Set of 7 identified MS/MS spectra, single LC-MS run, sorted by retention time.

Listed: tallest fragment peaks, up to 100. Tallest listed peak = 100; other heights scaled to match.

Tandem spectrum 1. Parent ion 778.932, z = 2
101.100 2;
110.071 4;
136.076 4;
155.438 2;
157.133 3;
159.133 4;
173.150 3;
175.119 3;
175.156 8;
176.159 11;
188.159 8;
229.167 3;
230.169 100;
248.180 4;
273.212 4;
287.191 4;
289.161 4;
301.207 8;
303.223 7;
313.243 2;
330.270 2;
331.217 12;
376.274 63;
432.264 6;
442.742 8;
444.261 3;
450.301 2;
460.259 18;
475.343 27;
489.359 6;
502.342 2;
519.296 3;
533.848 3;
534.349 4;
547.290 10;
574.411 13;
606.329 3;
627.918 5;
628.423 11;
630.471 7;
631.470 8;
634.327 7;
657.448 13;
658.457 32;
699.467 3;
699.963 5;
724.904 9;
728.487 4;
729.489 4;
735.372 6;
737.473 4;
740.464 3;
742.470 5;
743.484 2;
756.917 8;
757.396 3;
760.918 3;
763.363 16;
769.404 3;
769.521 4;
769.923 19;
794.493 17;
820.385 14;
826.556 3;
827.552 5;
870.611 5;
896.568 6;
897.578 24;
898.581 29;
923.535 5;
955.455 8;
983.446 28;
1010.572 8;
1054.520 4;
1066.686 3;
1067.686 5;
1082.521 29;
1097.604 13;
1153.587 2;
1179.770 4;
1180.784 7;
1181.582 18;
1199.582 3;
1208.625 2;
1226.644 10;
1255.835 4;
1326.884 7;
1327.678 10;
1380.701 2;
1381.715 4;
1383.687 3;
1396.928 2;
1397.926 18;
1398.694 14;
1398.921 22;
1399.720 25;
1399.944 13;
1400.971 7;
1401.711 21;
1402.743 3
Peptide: [TMT6plex]-TESSEGYVVK[TMT6plex]
Reliability: firm
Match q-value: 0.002
Precursor neutral mass: 1555.849 Da
Specificity: one end was not made by the enzyme
Fragment annotation: 376.274 (y1) | 475.343 (y2) | 574.411 (y3) | 737.473 (y4) | 794.493 (y5) | 923.535 (y6) | 1010.572 (y7) | 1097.604 (y8) | 1226.644 (y9) | 331.217 (b1) | 460.259 (b2) | 547.290 (b3) | 634.327 (b4) | 763.363 (b5) | 820.385 (b6) | 983.446 (b7) | 1082.521 (b8) | 1181.582 (b9) | 1208.625 (y9-H2O) | 303.223 (a1) | 432.264 (a2) | 519.296 (a3) | 606.329 (a4) | 735.372 (a5) | 955.455 (a7) | 1054.520 (a8) | 1153.587 (a9) | 769.923 (parent-H2O++) | 136.076 (immonium Y) | 230.169 (intact tag)

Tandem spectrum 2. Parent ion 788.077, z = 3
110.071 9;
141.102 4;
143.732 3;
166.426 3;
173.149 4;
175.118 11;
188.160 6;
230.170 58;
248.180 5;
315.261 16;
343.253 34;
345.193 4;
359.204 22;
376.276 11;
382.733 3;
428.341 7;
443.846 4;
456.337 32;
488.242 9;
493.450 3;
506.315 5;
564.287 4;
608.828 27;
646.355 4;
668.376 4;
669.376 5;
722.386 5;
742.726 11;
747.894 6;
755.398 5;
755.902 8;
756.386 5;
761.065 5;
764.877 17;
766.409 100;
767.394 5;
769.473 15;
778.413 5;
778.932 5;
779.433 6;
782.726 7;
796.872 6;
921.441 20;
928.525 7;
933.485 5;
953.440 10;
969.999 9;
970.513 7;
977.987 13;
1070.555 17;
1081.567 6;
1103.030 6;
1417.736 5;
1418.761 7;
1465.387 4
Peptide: [TMT6plex]-IIPTDM[Oxidation]NDQNK[TMT6plex]EEPSR as its M+1 isotope
Reliability: good
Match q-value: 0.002
Precursor neutral mass: 2361.209 Da (M+1 peak)
Fragment annotation: 175.118 (y1) | 359.204 (y3) | 488.242 (y4) | 608.828 (y8++) | 796.872 (y11++) | 953.440 (y14++) | 343.253 (b1) | 456.337 (b2) | 769.473 (b5) | 764.877 (y11-CH4SO++) | 921.441 (y14-CH4SO++) | 1081.567 (b8-CH4SO) | 315.261 (a1) | 428.341 (a2) | 766.409 (parent-CH4SO+++) | 230.170 (intact tag)

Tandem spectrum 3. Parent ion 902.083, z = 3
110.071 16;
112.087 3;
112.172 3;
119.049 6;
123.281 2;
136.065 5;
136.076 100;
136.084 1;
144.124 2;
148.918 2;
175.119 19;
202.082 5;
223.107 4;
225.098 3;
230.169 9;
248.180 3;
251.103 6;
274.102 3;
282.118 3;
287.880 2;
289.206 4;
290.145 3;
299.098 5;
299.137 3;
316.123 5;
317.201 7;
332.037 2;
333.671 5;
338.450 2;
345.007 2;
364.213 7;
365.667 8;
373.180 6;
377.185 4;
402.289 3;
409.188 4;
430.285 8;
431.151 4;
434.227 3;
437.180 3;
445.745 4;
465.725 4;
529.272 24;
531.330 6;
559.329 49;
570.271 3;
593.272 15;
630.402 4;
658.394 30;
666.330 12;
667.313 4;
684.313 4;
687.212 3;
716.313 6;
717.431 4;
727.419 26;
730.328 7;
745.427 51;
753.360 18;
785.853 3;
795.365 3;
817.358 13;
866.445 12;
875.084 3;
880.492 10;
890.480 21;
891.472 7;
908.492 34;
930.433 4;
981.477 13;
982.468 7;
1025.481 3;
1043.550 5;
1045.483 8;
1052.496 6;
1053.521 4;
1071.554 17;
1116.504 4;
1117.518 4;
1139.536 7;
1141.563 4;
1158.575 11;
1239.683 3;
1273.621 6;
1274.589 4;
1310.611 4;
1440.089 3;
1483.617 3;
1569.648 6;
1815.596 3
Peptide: [TMT6plex]-SLEVSYYSN[Deamidated]GGNSADLSHGVM[Oxidation]DR
Reliability: good
Precursor neutral mass: 2703.227 Da
Fragment annotation: 175.119 (y1) | 290.145 (y2) | 437.180 (y3) | 593.272 (y5) | 730.328 (y6) | 365.667 (y6++) | 817.358 (y7) | 409.188 (y7++) | 930.433 (y8) | 465.725 (y8++) | 1045.483 (y9) | 1116.504 (y10) | 716.313 (y14++) | 317.201 (b1) | 430.285 (b2) | 559.329 (b3) | 658.394 (b4) | 745.427 (b5) | 908.492 (b6) | 1071.554 (b7) | 1158.575 (b8) | 1273.621 (b9) | 373.180 (y3-CH4SO) | 529.272 (y5-CH4SO) | 666.330 (y6-CH4SO) | 333.671 (y6-CH4SO++) | 753.360 (y7-CH4SO) | 377.185 (y7-CH4SO++) | 866.445 (y8-CH4SO) | 981.477 (y9-CH4SO) | 1139.536 (y11-CH4SO) | 1310.611 (y13-CH4SO) | 684.313 (y14-CH4SO++) | 727.419 (b5-H2O) | 890.480 (b6-H2O) | 289.206 (a1) | 402.289 (a2) | 531.330 (a3) | 630.402 (a4) | 717.431 (a5) | 880.492 (a6) | 202.082 (internal NS) | 223.107 (internal SY-CO) | 225.098 (internal SH) | 251.103 (internal SY) | 274.102 (internal SAD) | 282.118 (internal SHG) | 316.123 (internal GGNS) | 110.071 (immonium H) | 112.087 (immonium R-NH3) | 136.076 (immonium Y) | 230.169 (intact tag)

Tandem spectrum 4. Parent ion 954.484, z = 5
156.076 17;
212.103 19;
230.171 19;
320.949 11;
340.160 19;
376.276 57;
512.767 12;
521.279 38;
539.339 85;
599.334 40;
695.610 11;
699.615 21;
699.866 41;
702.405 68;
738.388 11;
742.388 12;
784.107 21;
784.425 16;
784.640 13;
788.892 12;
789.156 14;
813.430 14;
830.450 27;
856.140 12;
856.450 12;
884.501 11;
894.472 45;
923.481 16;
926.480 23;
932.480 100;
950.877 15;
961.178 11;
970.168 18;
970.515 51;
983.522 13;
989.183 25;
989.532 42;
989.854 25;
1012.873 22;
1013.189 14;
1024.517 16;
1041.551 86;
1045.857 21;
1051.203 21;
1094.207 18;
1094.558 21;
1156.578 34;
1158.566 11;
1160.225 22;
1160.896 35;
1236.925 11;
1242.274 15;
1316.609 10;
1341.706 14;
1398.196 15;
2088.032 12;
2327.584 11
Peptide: [TMT6plex]-EQSEK[TMT6plex]HPNK[TMT6plex]PSLATDSEDNIGADEESLDPNQYYK[TMT6plex] as its M+3 isotope
Reliability: good
Next best: [TMT6plex]-EQSEK[TMT6plex]HPN[Deamidated]K[TMT6plex]PSLATDSEDNIGADEESLDPNQYYK[TMT6plex] as its M+2 isotope (speculative)
Precursor neutral mass: 4767.384 Da (M+3 peak)
Fragment annotation, assuming the first: 376.276 (y1) | 539.339 (y2) | 702.405 (y3) | 830.450 (y4) | 1041.551 (y6) | 521.279 (y6++) | 1156.578 (y7) | 1316.609 (y21++) | 599.334 (b6++) | 784.107 (b15+++) | 856.140 (b17+++) | 894.472 (b18+++) | 932.480 (b19+++) | 970.168 (b20+++) | 989.183 (b21+++) | 1012.873 (b22+++) | 1051.203 (b23+++) | 1094.207 (b24+++) | 1242.274 (b28+++) | 813.430 (y4-NH3) | 1024.517 (y6-NH3) | 512.767 (y6-NH3++) | 2088.032 (y31-NH3++) | 212.103 (internal PN) | 340.160 (internal PNQ) | 230.171 (intact tag)

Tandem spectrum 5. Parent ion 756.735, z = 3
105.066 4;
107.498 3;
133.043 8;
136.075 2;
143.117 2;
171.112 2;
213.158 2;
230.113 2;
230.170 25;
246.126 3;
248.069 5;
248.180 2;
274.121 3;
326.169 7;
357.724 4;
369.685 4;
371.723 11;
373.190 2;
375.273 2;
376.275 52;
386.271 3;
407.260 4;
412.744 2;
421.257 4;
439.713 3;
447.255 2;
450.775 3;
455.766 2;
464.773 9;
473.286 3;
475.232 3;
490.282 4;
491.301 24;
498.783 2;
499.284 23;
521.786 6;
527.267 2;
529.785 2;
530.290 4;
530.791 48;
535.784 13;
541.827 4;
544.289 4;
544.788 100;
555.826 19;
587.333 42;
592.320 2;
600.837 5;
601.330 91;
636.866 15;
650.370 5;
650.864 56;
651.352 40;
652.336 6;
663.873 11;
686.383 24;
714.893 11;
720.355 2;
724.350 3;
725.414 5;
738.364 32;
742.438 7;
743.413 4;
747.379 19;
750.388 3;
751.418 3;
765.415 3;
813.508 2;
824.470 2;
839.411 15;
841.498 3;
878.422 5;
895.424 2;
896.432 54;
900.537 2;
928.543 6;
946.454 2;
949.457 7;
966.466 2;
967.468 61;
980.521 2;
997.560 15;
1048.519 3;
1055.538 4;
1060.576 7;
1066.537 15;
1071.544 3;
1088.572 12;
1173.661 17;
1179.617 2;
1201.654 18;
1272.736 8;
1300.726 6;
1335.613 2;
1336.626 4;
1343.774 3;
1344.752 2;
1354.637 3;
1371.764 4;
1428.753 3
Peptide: [TMT6plex]-RLGGEVSC[Carbamidomethyl]LVAGTSC[Carbamidomethyl]DK[TMT6plex] as its M+1 isotope
Reliability: firm
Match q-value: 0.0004
Precursor neutral mass: 2267.183 Da (M+1 peak)
Fragment annotation: 376.275 (y1) | 491.301 (y2) | 326.169 (y3++) | 738.364 (y4) | 369.685 (y4++) | 839.411 (y5) | 896.432 (y6) | 967.468 (y7) | 1066.537 (y8) | 1179.617 (y9) | 386.271 (b1) | 742.438 (b5) | 371.723 (b5++) | 421.257 (b6++) | 928.543 (b7) | 464.773 (b7++) | 1088.572 (b8) | 544.788 (b8++) | 1201.654 (b9) | 601.330 (b9++) | 1300.726 (b10) | 650.864 (b10++) | 1371.764 (b11) | 686.383 (b11++) | 714.893 (b12++) | 765.415 (b13++) | 946.454 (b16++) | 473.286 (y2-H2O) | 720.355 (y4-H2O) | 878.422 (y6-H2O) | 439.713 (y6-H2O++) | 949.457 (y7-H2O) | 475.232 (y7-H2O++) | 1048.519 (y8-H2O) | 725.414 (b5-NH3) | 412.744 (b6-NH3++) | 455.766 (b7-H2O++) | 1071.544 (b8-NH3) | 535.784 (b8-H2O++) | 592.320 (b9-H2O++) | 1060.576 (a8) | 1173.661 (a9) | 143.117 (internal LG-CO) | 171.112 (internal LG) | 213.158 (internal LV) | 230.113 (internal AGT) | 246.126 (internal C[Carbamidomethyl]L-CO) | 248.069 (internal SC[Carbamidomethyl]) | 274.121 (internal C[Carbamidomethyl]L) | 373.190 (internal C[Carbamidomethyl]LV) | 133.043 (immonium C(cam)) | 230.170 (intact tag)

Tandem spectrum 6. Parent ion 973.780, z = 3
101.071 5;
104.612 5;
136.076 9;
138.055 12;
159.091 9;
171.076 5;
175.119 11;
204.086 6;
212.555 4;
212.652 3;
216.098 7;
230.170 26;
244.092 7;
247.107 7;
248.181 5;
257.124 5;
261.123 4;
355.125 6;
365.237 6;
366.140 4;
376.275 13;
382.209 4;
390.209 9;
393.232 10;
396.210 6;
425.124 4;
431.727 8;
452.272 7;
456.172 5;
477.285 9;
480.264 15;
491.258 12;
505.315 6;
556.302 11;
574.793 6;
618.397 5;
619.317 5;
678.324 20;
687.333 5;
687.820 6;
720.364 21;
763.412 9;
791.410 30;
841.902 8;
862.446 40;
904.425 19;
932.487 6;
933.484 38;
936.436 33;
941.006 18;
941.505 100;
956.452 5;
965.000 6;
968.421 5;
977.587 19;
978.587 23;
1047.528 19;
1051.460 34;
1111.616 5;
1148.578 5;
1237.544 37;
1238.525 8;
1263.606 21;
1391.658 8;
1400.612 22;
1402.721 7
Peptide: [TMT6plex]-TEW[Dioxidation]IAANTDQQYWDSETQTSQR
Reliability: good
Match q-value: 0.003
Precursor neutral mass: 2918.318 Da
Fragment annotation: 175.119 (y1) | 390.209 (y3) | 491.258 (y4) | 619.317 (y5) | 720.364 (y6) | 936.436 (y8) | 1051.460 (y9) | 1237.544 (y10) | 1400.612 (y11) | 678.324 (b3) | 791.410 (b4) | 862.446 (b5) | 933.484 (b6) | 1047.528 (b7) | 1148.578 (b8) | 1263.606 (b9) | 1391.658 (b10) | 216.098 (internal NT) | 244.092 (internal DQ) | 257.124 (internal QQ) | 101.071 (immonium Q) | 136.076 (immonium Y) | 159.091 (immonium W) | 230.170 (intact tag)

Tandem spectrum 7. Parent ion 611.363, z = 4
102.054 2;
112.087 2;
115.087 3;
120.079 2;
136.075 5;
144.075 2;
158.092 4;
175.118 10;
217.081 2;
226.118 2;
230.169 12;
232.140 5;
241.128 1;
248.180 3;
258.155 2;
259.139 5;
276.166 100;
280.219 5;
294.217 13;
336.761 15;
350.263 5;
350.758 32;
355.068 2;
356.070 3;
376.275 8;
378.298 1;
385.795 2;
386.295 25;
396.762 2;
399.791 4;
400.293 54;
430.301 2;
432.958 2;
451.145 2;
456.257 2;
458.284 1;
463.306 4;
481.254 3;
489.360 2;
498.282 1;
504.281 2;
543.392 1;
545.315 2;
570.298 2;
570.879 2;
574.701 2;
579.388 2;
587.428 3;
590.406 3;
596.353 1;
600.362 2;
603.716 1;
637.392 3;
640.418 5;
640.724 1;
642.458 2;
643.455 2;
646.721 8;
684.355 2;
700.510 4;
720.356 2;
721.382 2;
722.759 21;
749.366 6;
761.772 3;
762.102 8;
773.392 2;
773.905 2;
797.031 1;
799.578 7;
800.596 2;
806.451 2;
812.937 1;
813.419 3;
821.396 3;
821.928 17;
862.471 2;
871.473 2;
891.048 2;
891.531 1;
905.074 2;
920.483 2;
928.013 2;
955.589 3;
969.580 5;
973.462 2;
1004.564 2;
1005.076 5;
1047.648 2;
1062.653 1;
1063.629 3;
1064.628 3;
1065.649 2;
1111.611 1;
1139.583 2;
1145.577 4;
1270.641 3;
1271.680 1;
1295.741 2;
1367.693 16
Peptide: [TMT6plex]-K[TMT6plex]LVPPFRPQVTSEIDTR as its M+1 isotope
Reliability: firm
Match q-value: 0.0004
Precursor neutral mass: 2441.423 Da (M+1 peak)
Fragment annotation: 175.118 (y1) | 276.166 (y2) | 504.281 (y4) | 720.356 (y6) | 821.396 (y7) | 1145.577 (y10) | 773.392 (y13++) | 821.928 (y14++) | 871.473 (y15++) | 928.013 (y16++) | 587.428 (b1) | 294.217 (b1++) | 700.510 (b2) | 350.758 (b2++) | 799.578 (b3) | 400.293 (b3++) | 570.879 (b6++) | 432.958 (b7+++) | 574.701 (b11+++) | 603.716 (b12+++) | 969.580 (b13++) | 646.721 (b13+++) | 722.759 (b15+++) | 158.092 (y1-NH3) | 258.155 (y2-H2O) | 259.139 (y2-NH3) | 813.419 (y14-NH3++) | 640.418 (b7-NH3++) | 217.081 (internal SE) | 226.118 (internal PQ) | 498.282 (internal PPFR) | 102.054 (immonium E) | 112.087 (immonium R-NH3) | 120.079 (immonium F) | 230.169 (intact tag)

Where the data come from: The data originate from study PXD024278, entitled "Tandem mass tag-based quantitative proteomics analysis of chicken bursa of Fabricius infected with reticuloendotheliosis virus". Taxonomy: Gallus gallus. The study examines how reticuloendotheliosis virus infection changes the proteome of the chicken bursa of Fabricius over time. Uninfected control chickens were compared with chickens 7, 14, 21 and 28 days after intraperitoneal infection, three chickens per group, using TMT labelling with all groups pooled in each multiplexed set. Experimental condition: strain: specific-pathogen-free chicken; material: bursa of Fabricius; fraction: 5. The digesting enzyme was trypsin. Note that the data were acquired on Q Exactive Plus with HCD fragmentation.